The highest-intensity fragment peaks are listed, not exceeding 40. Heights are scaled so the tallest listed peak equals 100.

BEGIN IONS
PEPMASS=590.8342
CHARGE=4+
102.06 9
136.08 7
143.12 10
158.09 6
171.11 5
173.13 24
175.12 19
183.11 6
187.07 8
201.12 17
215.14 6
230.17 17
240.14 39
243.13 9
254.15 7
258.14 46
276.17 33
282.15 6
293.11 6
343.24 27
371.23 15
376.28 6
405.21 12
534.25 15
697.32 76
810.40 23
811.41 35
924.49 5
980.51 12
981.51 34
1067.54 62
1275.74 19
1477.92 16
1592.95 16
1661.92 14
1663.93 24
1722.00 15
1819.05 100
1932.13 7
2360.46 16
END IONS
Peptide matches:
1. EGLELPEDEEEK[TMT6plex]K[TMT6plex]K[TMT6plex] | confident, 99%
Modifications: a TMT 6/10/11-plex tag on K12, a TMT 6/10/11-plex tag on K13 and a TMT 6/10/11-plex tag on K14
Molecular formula: C95[13C]12H177N20[15N]3O35
Calculated monoisotopic mass: 2359.3091 Da
Mass error: -0.6 ppm
Explained intensity: 24%
Backbone bonds with an ion: 7 of 13
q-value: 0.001
Measured neutral mass: 2359.308 Da
Order taken from the database: E1-G2, L3-E4, E9-K13
Peak identities:
376.28	y1
1477.92	y6
1592.95	y7
1722.00	y8
1819.05	y9
1932.13	y10
187.07	b2
282.15	b3-H2O
102.06	a1
230.17	whole tag

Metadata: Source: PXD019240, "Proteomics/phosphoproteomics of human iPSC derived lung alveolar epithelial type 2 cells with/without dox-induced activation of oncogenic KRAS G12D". Sample from Homo sapiens. Digestion was done with trypsin. MS/MS acquired on Q Exactive HF-X. Where isotope peaks gave a fragment's charge, it was converted to its singly charged m/z.